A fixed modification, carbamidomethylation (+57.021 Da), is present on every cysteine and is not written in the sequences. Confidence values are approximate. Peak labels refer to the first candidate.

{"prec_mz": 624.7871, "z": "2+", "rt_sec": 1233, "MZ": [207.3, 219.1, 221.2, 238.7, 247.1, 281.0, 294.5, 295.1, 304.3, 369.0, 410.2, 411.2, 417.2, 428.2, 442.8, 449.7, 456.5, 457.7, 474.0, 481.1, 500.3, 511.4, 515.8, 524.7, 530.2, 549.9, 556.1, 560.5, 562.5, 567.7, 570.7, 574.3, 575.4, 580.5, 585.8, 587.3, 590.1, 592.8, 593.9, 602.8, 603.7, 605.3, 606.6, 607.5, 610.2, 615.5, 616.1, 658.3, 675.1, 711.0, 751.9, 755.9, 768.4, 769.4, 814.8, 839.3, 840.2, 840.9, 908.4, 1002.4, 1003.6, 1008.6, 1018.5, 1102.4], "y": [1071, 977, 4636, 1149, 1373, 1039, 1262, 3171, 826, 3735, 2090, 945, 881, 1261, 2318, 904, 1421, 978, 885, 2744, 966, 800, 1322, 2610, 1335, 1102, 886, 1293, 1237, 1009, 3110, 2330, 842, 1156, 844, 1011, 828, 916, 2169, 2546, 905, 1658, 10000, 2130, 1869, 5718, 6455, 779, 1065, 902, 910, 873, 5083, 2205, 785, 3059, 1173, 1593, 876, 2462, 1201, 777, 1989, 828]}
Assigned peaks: [(768.4, "y7"), (839.3, "y8 +A"), (1002.4, "y9 +Y"), (247.1, "b2 +M(+15.99)V"), (410.2, "b3 +Y"), (481.1, "b4 +A"), (908.4, "b8"), (1102.4, "b10 +HG"), (219.1, "a2"), (616.1, "precursor-H2O²⁺"), (769.4, "y7 iso1"), (840.2, "y8 iso1"), (1003.6, "y9 iso1")]
Top hit: M(+15.99)VYAPSQDHGK
Estimated probability: 0.98
Next best: nothing close
Modified residues: oxidation on M1; Elemental formula: C53H81N15O18S; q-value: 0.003; Residues the ladder does not order: M1-V2, P5-D8, H9-G10

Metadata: Digestion: trypsin. Which instrument and fragmentation? LTQ Orbitrap XL and CID. Fragment masses are of low resolution, good to about 0.5 m/z.